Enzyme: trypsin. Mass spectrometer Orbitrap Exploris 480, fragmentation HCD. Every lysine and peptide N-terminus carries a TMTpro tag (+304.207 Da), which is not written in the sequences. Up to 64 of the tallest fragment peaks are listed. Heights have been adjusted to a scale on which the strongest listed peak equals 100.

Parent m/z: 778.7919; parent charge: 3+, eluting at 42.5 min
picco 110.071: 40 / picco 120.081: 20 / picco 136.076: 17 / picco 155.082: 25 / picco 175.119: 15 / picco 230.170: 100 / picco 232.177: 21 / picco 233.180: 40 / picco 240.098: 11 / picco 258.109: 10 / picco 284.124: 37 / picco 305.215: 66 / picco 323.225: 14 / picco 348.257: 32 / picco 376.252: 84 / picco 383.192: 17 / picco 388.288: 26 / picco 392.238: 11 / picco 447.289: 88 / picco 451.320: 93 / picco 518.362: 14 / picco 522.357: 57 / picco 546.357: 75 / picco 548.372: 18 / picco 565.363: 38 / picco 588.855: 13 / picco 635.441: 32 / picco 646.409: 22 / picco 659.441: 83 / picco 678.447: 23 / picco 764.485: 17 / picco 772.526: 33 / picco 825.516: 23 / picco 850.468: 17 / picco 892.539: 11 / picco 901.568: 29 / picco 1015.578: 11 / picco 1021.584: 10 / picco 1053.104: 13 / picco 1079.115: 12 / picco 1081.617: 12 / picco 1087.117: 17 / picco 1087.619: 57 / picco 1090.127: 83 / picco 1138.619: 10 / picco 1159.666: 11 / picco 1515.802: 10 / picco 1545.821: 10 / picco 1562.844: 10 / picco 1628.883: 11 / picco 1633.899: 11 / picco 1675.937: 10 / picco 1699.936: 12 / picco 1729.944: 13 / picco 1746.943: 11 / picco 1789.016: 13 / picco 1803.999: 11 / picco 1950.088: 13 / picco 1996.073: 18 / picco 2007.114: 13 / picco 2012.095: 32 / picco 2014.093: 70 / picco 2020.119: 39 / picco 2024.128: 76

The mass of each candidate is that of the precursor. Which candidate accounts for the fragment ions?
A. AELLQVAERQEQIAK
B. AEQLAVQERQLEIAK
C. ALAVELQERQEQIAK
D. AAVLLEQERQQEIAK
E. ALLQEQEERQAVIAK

The answer is D, AAVLLEQERQQEIAK.

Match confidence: 99%
Matched peaks:
451.32 y1
522.36 y2
635.44 y3
764.49 y4
892.54 y5
588.86 y7^2
1562.84 y10
1675.94 y11
1789.02 y12
376.25 b1
447.29 b2
546.36 b3
659.44 b4
772.53 b5
901.57 b6
1699.94 b12
850.47 b12^2
1159.67 y7-NH3
1545.82 y10-NH3
348.26 a1
518.36 a3
305.22 intact tag